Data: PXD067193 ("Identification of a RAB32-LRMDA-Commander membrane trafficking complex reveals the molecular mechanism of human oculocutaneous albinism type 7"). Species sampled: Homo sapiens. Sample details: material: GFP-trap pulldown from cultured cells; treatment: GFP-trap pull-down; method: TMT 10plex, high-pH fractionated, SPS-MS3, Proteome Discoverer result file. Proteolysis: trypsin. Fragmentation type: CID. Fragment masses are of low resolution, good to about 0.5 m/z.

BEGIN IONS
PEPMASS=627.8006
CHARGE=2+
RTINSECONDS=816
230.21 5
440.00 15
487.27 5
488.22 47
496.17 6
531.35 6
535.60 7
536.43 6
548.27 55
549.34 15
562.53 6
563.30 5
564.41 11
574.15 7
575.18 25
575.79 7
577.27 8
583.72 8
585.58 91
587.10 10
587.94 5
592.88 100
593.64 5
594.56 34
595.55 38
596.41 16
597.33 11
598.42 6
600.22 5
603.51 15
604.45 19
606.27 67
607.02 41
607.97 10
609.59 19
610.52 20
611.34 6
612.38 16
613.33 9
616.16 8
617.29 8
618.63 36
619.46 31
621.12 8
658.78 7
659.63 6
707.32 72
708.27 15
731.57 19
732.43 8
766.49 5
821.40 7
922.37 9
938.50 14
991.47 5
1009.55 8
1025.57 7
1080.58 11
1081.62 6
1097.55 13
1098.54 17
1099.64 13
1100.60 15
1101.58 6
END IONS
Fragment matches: y5 at 548.27, y9 at 938.50, b5 at 707.32, b6 at 821.40, b7 at 922.37, b8 at 1009.55, b9 at 1080.58, y5-NH3 at 531.35, b4-H2O at 574.15, b8-H2O at 991.47, a4 at 564.41, precursor-H2O 2+ at 618.63, y5 iso1 at 549.34, b5 iso1 at 708.27, b9 iso1 at 1081.62
First choice: [TMT6plex]-SGSMDNTSAR
Confidence: very high, 98%
Precursor mass error: -0.5 ppm; Share of listed intensity explained: 24%; Backbone bonds with an ion: 6 of 9; From protein: Protein Shroom3 (SHROOM3, Q8TF72); Location: 283-292; Taxon: Homo sapiens; Measured neutral mass: 1253.587 Da; Order not shown by the fragments: G2-D5